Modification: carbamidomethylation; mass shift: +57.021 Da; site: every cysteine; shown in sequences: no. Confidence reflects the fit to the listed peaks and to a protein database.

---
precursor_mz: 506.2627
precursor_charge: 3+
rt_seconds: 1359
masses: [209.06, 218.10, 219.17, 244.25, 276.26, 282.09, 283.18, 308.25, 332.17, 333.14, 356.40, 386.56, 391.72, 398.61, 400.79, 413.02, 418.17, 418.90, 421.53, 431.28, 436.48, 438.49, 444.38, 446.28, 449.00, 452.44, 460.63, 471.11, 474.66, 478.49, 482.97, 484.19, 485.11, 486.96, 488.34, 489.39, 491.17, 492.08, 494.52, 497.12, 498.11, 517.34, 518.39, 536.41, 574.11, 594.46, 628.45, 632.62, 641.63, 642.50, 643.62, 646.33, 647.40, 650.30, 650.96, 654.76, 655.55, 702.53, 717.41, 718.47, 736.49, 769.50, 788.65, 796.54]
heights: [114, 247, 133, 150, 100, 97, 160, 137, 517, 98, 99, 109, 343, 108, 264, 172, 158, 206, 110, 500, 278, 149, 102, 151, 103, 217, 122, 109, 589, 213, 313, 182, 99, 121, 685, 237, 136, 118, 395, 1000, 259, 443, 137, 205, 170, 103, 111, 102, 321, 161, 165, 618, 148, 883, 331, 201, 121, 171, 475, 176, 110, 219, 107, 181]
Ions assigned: 218.10 (y2 +AK) | 446.28 (y4 +ID) | 517.34 (y5 +A) | 646.33 (y6 +E) | 717.41 (y7 +A) | 438.49 (y9²⁺ +SA) | 654.76 (y13²⁺) | 482.97 (y14³⁺ +H) | 209.06 (b2 +AH) | 400.79 (b8²⁺) | 436.48 (b9²⁺ +A) | 536.41 (b11²⁺ +EA) | 650.30 (b13²⁺ +ID) | 518.39 (y5 13C) | 647.40 (y6 13C) | 718.47 (y7 13C)
Peptide call: AHKFSASAAEAIDAK (prob. 99%)
Molecular formula: C66H105N19O22
Calculated monoisotopic mass: 1515.7682 Da
Precursor error: -1.2 ppm
Matched intensity: 32%
From protein: Large ribosomal subunit protein uL15 (rplO, A6QJ73)
Protein positions: 125-139
Observed mass: 1515.766 Da

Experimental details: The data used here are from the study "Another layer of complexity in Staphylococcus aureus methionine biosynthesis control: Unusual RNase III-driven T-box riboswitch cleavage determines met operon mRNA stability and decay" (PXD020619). Sample origin: Staphylococcus aureus subsp. aureus str. Newman. Recorded for this sample: strain: Newman; material: cells; medium: chemically defined medium without methionine; treatment: methionine addition after methionine deprivation; dose: 10 mM methionine; time: 60 min after methionine addition; method: Orbitrap Elite, label-free. The peptides result from digestion with trypsin. Fragmentation was carried out by CID. Fragment masses are of low resolution, good to about 0.5 m/z.